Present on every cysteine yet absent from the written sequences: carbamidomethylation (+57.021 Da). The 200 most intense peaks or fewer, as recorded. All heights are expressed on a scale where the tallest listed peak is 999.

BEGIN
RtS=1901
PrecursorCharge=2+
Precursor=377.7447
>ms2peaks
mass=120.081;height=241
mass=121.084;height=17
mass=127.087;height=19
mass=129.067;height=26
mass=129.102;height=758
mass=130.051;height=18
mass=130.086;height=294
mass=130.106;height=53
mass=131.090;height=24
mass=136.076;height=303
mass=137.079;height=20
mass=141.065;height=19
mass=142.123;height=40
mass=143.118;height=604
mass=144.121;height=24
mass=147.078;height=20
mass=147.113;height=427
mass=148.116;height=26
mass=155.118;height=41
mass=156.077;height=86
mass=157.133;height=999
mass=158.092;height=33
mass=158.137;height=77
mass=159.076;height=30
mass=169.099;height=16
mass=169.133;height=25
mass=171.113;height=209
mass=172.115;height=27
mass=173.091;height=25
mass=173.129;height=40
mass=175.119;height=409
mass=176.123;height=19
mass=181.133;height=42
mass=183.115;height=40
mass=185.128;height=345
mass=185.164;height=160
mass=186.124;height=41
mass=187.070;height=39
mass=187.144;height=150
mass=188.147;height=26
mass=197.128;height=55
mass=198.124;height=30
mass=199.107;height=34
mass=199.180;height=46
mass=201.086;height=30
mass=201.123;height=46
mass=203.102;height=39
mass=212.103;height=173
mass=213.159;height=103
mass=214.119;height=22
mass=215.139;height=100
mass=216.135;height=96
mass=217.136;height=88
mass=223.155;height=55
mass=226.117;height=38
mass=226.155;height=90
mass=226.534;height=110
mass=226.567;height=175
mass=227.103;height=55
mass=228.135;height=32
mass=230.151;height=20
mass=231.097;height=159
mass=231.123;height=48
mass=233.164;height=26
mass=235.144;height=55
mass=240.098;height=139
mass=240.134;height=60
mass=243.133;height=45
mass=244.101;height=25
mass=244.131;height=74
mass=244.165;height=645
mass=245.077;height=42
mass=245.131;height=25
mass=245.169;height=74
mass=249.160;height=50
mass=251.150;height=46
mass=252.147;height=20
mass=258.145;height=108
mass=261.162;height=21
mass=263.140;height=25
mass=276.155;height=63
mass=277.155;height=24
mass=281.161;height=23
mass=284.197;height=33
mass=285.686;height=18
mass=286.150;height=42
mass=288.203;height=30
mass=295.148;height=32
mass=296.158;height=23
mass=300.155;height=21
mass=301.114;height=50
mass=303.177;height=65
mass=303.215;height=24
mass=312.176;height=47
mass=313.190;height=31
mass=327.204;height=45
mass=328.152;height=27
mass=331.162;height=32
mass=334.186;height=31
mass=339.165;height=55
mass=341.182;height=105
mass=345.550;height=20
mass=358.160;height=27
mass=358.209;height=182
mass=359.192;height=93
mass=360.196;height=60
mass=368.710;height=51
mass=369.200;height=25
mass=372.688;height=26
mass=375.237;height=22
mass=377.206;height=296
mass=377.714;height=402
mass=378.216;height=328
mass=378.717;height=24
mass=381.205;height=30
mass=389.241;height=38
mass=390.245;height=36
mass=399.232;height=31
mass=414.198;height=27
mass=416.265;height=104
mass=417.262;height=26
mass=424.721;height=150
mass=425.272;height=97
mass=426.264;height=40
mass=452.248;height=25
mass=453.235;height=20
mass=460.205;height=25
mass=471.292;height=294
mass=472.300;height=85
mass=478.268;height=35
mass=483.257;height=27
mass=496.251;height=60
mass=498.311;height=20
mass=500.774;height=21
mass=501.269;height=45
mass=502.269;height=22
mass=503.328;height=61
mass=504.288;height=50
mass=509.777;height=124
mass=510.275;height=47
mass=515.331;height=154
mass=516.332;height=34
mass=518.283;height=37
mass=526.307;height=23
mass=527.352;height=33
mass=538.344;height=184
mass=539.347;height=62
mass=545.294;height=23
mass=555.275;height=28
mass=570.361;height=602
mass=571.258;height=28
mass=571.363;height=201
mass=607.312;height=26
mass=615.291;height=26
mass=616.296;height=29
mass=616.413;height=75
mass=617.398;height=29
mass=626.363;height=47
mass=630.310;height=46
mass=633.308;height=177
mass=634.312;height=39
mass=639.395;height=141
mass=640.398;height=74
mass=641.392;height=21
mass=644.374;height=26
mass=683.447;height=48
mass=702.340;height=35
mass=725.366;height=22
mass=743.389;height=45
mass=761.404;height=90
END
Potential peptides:
#1 ALVLNPK | 0.99
PTMs: none; Formula: C35H63N9O9; Theoretical neutral mass: 753.4749 Da; Explained intensity: 35%; Bond coverage: 6 of 6; Protein: Oligopeptide/dipeptide ABC transporter, ATP-binding protein (Ferpe_1458, H9UDD4); Location: 172-178; Protein's organism: Fervidobacterium pennivorans
Peak labels: y1-H2O at 129.102; y1-NH3 at 130.086; y1-H2O isotope at 130.106; y1-NH3 isotope at 131.090; y1 at 147.113; y1 isotope at 148.116; a2 at 157.133; a2 isotope at 158.137; b2 at 185.128; y2-H2O at 226.155; y2 at 244.165; y2 isotope at 245.169; b3 at 284.197; y5^2 at 285.686; int(VLN) at 327.204; y3-NH3 at 341.182; y3 at 358.209; y4 at 471.292; y5 at 570.361; y5 isotope at 571.363; y6 at 683.447
Looks chimeric with: LGLSKDELEK/3 at m/z 377.88, with b2 at 171.113; y2 at 276.155; y3 at 389.241; y4 at 518.283; y5 at 633.308; b7 at 743.389; y6 at 761.404

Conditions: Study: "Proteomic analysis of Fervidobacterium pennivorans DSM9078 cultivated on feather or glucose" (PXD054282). The sample originates from Fervidobacterium pennivorans DSM 9078. Sample details: strain: DSM 9078; genome: CP003260. The protease used was trypsin. Mass spectrometer used: Orbitrap Exploris 480.